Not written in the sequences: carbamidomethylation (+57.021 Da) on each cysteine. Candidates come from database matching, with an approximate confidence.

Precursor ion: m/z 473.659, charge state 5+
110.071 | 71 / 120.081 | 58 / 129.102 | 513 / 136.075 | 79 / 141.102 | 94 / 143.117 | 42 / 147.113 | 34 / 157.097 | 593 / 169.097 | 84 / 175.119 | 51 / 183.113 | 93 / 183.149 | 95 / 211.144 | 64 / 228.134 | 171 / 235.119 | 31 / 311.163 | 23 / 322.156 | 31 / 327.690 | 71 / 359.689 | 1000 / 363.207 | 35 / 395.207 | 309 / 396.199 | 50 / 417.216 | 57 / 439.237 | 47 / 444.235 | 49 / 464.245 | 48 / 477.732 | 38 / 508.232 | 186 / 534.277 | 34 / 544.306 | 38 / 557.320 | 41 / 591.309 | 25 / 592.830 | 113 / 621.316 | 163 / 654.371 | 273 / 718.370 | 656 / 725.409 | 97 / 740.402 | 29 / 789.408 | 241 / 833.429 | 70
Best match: PAPHPGPHYLLPPIHEVIHSR
Assignment confidence: 90%
Next best: none found
Modifications: none
Calculated mass: 2363.2651 Da
Share of listed intensity explained: 13%
Backbone bonds with an ion: 9 of 20
Protein's organism: Mus musculus
Precursor neutral mass: 2363.259 Da
Specificity: one end was not made by the enzyme
Residues the ladder does not order: P1-A2, P3-H8, P13-I14, E16-S20
Explained peaks: y1 175.119, y6 740.402, y7++ 439.237, y9++ 544.306, y9+++ 363.207, y10++ 592.830, b2 169.097, b8++ 396.199, b9++ 477.732, b10++ 534.277, a2 141.102, immonium H 110.071, immonium Y 136.075

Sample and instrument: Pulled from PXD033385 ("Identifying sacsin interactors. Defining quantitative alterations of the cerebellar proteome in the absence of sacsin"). The study covers Homo sapiens and Mus musculus. Recorded for this sample: strain: C57BL/6; material: cerebellum; genotype: Sacs knockout; extract: whole tissue lysate (8 M urea); method: Orbitrap Exploris 480. Digestion of the proteins employed trypsin. MS2 fragmentation method: HCD.